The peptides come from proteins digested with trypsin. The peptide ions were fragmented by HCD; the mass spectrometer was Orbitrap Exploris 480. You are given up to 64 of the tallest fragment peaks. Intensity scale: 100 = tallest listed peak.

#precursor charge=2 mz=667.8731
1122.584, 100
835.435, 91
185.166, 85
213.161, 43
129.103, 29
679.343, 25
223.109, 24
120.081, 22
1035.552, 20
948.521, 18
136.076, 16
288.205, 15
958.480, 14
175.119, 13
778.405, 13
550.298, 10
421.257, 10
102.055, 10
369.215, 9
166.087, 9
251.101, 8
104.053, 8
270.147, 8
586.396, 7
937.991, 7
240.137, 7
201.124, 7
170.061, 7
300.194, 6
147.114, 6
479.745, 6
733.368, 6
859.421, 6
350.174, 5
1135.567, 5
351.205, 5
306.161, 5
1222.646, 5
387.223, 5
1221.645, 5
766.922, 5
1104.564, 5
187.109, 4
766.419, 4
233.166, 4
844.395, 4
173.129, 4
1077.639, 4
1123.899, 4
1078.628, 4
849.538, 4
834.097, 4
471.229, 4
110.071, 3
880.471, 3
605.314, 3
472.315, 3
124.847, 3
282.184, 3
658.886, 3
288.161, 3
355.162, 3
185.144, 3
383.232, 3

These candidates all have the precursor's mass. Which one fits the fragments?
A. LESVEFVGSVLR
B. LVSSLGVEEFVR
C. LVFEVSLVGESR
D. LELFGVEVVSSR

Answer: B, LVSSLGVEEFVR.

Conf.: secure
Explained peaks: 1122.584 y10, 835.435 y7, 185.166 a2, 213.161 b2, 679.343 y5, 120.081 imm. F, 1035.552 y9, 948.521 y8, 175.119 y1, 778.405 y6, 550.298 y4, 421.257 y3, 102.055 imm. E, 369.215 b4-H2O, 201.124 int(SL), 300.194 b3, 1222.646 y11+i, 387.223 b4, 1221.645 y11, 1104.564 y10-H2O, 187.109 int(VS), 173.129 int(SL-CO), 282.184 b3-H2O